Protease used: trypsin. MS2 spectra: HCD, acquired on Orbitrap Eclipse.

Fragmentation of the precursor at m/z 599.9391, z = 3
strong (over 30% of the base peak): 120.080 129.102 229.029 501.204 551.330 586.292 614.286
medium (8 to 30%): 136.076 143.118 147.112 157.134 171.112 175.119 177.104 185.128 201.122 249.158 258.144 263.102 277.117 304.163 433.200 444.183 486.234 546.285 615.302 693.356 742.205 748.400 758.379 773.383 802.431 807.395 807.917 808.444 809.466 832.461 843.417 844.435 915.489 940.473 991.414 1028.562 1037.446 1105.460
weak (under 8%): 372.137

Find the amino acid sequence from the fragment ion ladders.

The precursor has m/z 599.9391 and charge 3+, which gives a neutral mass of 1796.795 Da.

In the y series, reading runs from the C-terminus and begins at water plus a proton (19.018):
y1 175.119: +156.101 = R
y2 304.163: +129.044 = E
y3 433.200: +129.037 = E
y4 546.285: +113.085 = L/I
y5 693.356: +147.071 = F
y6 807.395: +114.039 = N
y8 1037.446: +230.051 = tentatively D + D
Step from the final y ion to the whole peptide (MH+): 760.36 = an unread stretch

b-ion series, N-terminus onward, starting at 1.007 (a proton):
b(n) 444.183: +443.176 = an unread stretch
b(n) 501.204: +57.021 = G
b(n) 614.286: +113.082 = L/I
b(n) 991.414: +377.128 = an unread stretch
b(n) 1105.460: +114.046 = N

From b 614.286, y 1037.446 and the neutral mass: 147.08 = F

Combined: [443.176]GLF[230.051]NFLEER. These steps give only the mass of each gap. Each L may be isoleucine.

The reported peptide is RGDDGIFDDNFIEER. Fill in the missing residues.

443.176 Da is RGDD, whose residues add up to 443.176.
230.051 Da is DD, whose residues add up to 230.054.
Peptide mass: 1796.797 Da (calculated).

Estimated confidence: 99%
Labelled peaks: imm F (120.080), int. GI-CO (143.118), int. GI (171.112), y1 (175.119), int. FD (263.102), y2 (304.163), y3 (433.200), b4 (444.183), b5 (501.204), y4 (546.285), a6 (586.292), b6 (614.286), y5 (693.356), y6 (807.395), b9 (991.414), y8 (1037.446), b10 (1105.460)